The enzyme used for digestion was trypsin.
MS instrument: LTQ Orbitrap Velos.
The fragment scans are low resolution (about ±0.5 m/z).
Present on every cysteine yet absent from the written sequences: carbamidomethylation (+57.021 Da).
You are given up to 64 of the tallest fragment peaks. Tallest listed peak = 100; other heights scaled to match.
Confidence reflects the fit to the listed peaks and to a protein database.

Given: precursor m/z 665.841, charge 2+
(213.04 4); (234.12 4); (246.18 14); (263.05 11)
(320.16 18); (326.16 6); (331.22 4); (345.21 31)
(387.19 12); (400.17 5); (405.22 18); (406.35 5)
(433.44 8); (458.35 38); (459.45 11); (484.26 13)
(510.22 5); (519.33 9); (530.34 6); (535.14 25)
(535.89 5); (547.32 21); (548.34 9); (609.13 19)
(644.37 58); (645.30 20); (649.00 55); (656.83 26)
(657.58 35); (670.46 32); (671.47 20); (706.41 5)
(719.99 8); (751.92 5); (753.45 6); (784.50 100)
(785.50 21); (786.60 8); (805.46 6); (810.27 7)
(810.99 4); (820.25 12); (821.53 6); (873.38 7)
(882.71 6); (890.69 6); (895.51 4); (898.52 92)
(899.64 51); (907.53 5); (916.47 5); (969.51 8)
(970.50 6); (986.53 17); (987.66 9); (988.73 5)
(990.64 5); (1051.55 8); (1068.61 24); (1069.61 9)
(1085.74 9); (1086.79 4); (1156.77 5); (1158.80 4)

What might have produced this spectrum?
FDGLNNPDIVAR - confident

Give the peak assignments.
ion	m/z
y2	246.18
b2	263.05
b3	320.16
y3	345.21
a4	405.22
y4	458.35
y4 isotope	459.45
a5	519.33
b5-NH3	530.34
y10++	535.14
b5	547.32
b5 isotope	548.34
precursor-H2O++	656.83
y6	670.46
y7	784.50
y7 isotope	785.50
b8	873.38
y8	898.52
y8 isotope	899.64
b9-NH3	969.51
b9	986.53
b9 isotope	987.66
y10-NH3	1051.55
y10	1068.61
y10 isotope	1069.61

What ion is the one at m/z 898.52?
That peak, m/z 898.52, is y8: the last 8 residues (NNPDIVAR), charge 1+.

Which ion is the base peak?
m/z 784.50, ion y7, the last 7 residues (NPDIVAR), charge 1+.

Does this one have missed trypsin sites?
No site was missed.

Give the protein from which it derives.
chitinase (A9PH35, Populus trichocarpa), residues 194 to 205 (other genes whose proteins hold it: 4).